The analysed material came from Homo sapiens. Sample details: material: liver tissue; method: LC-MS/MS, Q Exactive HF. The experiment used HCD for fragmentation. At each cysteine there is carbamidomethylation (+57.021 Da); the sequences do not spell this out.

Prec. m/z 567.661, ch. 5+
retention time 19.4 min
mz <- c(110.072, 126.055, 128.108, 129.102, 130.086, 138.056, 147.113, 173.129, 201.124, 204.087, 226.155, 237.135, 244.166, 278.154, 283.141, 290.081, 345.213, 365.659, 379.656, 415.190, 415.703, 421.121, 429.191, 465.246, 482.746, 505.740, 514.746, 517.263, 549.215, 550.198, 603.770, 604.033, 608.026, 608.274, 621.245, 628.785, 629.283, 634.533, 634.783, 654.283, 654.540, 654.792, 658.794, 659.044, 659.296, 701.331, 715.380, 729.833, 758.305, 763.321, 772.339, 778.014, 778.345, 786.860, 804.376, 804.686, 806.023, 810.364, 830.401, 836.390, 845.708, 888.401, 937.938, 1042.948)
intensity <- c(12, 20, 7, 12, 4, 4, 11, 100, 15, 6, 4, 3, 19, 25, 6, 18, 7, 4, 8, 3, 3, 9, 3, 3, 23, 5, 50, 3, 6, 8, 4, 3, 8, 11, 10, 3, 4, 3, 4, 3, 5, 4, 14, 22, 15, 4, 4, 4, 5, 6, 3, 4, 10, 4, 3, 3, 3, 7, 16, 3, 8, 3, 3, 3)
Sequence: [Acetyl]-YSIPPCEHHVNGSRPPCTGEGDTPK [strong, 90%]
Elemental formula: C119H180N36O41S2
Monoisotopic mass: 2833.2548 Da
Backbone bonds with an ion: 11 of 24
Species: Homo sapiens
Fragment ions: y(2) 244.166; Imm-H 110.072; y(1)-H2O 129.102; y(1) 147.113; y(15)-NH3^2+ 778.345; y(3) 345.213; y(22)^3+ 810.364; y(21)^3+ 778.014; y(2)-H2O 226.155; y(15)^2+ 786.860; y(13)^2+ 701.331; y(6)-NH3 629.283; y(1)-NH3 130.086; y(14)^2+ 729.833; y(5) 517.263; y(16)^2+ 836.390; y(8) 804.376